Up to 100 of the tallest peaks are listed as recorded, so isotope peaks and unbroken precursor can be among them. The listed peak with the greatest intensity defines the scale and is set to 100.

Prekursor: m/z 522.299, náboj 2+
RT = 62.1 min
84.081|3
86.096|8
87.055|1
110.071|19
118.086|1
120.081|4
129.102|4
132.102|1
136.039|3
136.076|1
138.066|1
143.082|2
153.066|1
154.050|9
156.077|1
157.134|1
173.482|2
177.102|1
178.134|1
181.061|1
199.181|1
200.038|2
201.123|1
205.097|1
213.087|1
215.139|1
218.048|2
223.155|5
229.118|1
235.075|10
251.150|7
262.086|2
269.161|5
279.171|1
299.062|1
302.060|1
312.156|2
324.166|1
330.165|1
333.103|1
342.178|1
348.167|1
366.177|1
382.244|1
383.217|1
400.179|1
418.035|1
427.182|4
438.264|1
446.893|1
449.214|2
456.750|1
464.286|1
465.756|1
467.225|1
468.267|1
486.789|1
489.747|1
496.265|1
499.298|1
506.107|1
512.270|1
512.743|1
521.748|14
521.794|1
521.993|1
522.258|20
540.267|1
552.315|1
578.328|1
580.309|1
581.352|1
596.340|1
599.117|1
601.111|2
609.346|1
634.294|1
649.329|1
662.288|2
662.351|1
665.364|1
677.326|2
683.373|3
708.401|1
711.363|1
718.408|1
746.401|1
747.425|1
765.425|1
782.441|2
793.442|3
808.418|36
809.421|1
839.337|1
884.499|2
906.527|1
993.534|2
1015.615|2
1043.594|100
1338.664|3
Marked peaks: 132.102 y1 +I | 279.171 y2 +F | 464.286 y4 +KG | 793.442 y7 +DTI | 906.527 y8 +L | 251.150 b2 +HL | 366.177 b3 +D | 467.225 b4 +T | 580.309 b5 +I | 708.401 b6 +K | 765.425 b7 +G | 383.217 b7++ | 456.750 b8++ +F | 348.167 b3-H2O | 449.214 b4-H2O | 223.155 a2 | 552.315 a5 | 1043.594 prec | 84.081 imm(K-NH3) | 86.096 imm(L/I) | 110.071 imm(H) | 120.081 imm(F)
Candidate peptides:
1) HLDTIKGFI [99%]
PTMs: none | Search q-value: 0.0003 | Protein match: Protein OSCP1 (OSCP1, Q8WVF1) | Protein positions: 128-136 | Species: Homo sapiens | Order not fixed by the main ion series: none
Looks chimeric with: SM(ox)PDVDLHL, charge 2, m/z 521.75; its peaks: 235.075 b2 | 269.161 y2 | 382.244 y3 | 596.340 y5 | 711.363 y6 | 808.418 y7

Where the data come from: The sample was obtained from Homo sapiens. The sample: run type: fraction series; strain: SK-N-MC expressing HLA-A*02:01; material: cells; health: Ewing sarcoma; treatment: untreated; extract: HLA class I peptides (bb7.2 immunoprecipitation); fraction: 5. A protease was not used on the sample before the peptides were measured. Measurements were performed with Orbitrap Fusion as the instrument.